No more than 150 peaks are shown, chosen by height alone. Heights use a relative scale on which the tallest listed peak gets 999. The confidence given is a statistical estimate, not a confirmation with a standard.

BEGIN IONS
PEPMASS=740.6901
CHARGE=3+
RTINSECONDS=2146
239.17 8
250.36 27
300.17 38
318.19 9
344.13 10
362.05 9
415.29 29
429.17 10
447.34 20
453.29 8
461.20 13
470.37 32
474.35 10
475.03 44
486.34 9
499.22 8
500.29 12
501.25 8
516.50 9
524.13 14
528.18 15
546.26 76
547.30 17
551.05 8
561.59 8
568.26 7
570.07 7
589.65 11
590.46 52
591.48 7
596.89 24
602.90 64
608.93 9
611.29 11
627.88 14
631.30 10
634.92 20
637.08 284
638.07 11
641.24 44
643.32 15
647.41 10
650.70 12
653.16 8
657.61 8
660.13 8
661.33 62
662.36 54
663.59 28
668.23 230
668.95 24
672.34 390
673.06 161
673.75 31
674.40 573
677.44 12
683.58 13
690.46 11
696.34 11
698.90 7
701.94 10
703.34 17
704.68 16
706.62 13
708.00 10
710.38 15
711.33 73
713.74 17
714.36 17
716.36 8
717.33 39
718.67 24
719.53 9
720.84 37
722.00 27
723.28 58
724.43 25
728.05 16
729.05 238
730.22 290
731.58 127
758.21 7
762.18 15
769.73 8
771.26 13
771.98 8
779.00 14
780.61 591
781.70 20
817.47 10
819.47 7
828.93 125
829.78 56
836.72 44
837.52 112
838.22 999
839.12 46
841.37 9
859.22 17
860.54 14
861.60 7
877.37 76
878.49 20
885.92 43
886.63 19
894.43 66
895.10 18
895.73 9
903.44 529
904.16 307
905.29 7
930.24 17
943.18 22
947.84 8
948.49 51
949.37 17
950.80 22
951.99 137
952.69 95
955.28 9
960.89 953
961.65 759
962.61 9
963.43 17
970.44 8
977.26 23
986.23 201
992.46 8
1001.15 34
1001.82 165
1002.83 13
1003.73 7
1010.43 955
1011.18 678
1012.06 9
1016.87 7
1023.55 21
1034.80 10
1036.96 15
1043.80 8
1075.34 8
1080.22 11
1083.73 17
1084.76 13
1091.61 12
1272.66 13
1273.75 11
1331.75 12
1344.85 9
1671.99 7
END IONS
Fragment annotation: 250.36 -> y2, 300.17 -> b3, 415.29 -> b4, 546.26 -> b5, 547.30 -> b5 iso1, 590.46 -> y6, 591.48 -> y6 iso1, 602.90 -> y17(3+), 637.08 -> y12(2+) or b12(2+), 641.24 -> y18(3+), 661.33 -> b6, 668.23 -> y19-H2O(3+), 672.34 -> y13(2+), 674.40 -> y19(3+), 730.22 -> y14(2+), 780.61 -> y15(2+), 828.93 -> y16-H2O(2+), 838.22 -> y16(2+), 877.37 -> b8, 878.49 -> b8 iso1, 894.43 -> y17-H2O(2+), 903.44 -> y17(2+), 951.99 -> y18-H2O(2+), 960.89 -> y18(2+), 986.23 -> b19(2+), 1001.82 -> y19-H2O(2+) or y19-NH3(2+), 1010.43 -> y19(2+)
Proposed sequence: AEVDMDTDAPQVSHK(+6)PGGEPK(+6) (prob. 0.99)
Modifications: a heavy SILAC label on K15 and a heavy SILAC label on K21
Chemical formula: C80[13C]12H146N26O35S
Mass error: -3.7 ppm
Share of listed intensity explained: 61%
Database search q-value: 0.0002
Species: Mus musculus
Observed mass: 2219.048 Da
Order taken from the database: A1-E2, A9-K15, P16-E19, P20-K21

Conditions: The sample was prepared from Mus musculus. Sample details: strain: TtT/GF; material: cultured cells; silac mix: vehicle (light) and TGFβ (heavy); fraction: fraction 4. The proteins underwent trypsin digestion. The instrument was LTQ Orbitrap. Low-resolution MS/MS; allow 0.5 m/z on fragment masses.